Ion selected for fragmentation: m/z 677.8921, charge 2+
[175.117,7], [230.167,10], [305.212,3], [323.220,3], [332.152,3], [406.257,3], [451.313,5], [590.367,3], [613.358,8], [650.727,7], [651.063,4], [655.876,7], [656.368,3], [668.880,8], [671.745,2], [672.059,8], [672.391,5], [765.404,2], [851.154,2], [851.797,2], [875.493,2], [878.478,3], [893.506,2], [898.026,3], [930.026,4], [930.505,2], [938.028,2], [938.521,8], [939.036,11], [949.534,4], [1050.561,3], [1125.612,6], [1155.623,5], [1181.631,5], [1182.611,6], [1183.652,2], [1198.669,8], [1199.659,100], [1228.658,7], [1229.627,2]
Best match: [TMTpro]-TALTTTISSR - good, 90%
Monoisotopic mass: 1353.7788 Da | Intensity explained: 14% | Bonds covered: 5 of 9 | From protein: Methylthioribose-1-phosphate isomerase (MRI1, Q9BV20) | Species: Homo sapiens | Stretches of unproven order: I7-S9
Peaks accounted for: 175.12 (y1), 305.21 (intact tag), 332.15 (y3-NH3), 406.26 (b1), 590.37 (b3), 668.88 (precursor-H2O++), 765.40 (y7), 875.49 (b6-H2O), 878.48 (y8), 893.51 (b6), 949.53 (y9)

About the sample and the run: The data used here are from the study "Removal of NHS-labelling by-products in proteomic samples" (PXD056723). Species in the dataset: Homo sapiens and Bos taurus. Experimental condition: strain: Expi293; material: cell line tryptic peptides; treatment: Tris quench. Digest: trypsin. Fragment spectra were generated by HCD and measured on Orbitrap Ascend.